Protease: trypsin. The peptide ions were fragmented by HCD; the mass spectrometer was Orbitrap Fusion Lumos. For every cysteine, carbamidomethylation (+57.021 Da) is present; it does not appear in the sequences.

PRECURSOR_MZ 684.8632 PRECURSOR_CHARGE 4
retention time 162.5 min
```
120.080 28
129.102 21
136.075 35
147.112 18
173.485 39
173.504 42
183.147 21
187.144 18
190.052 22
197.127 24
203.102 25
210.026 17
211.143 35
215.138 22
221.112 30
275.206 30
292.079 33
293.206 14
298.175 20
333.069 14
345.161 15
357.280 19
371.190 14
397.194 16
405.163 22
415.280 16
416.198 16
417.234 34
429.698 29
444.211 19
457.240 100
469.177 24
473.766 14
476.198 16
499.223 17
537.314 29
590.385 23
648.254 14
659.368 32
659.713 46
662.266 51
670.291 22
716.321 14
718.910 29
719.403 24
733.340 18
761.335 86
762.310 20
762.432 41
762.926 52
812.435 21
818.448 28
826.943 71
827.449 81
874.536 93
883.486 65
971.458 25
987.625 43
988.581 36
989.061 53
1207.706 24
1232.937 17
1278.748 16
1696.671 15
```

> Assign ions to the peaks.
{"y1": 147.112, "y2": 275.206, "y5": 590.385, "y8": 874.536, "y9": 987.625, "y11": 1207.706, "y12": 1278.748, "y14²⁺": 718.910, "y15²⁺": 762.432, "y16²⁺": 826.943, "y17²⁺": 883.486, "y19³⁺": 659.368, "b2": 292.079, "b3": 405.163, "b4": 476.198, "b6": 662.266, "b7": 761.335, "b9": 971.458, "y1-H2O": 129.102, "y16-NH3²⁺": 818.448, "a7": 733.340, "int(CLA)": 345.161, "int(LAAD)": 371.190, "int(CLAA)": 416.198, "imm(Y)": 136.075, "y16²⁺ iso1": 827.449}

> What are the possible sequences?
MCLAADVPLIESGTAGYLGQVTTIKK, confident, 99%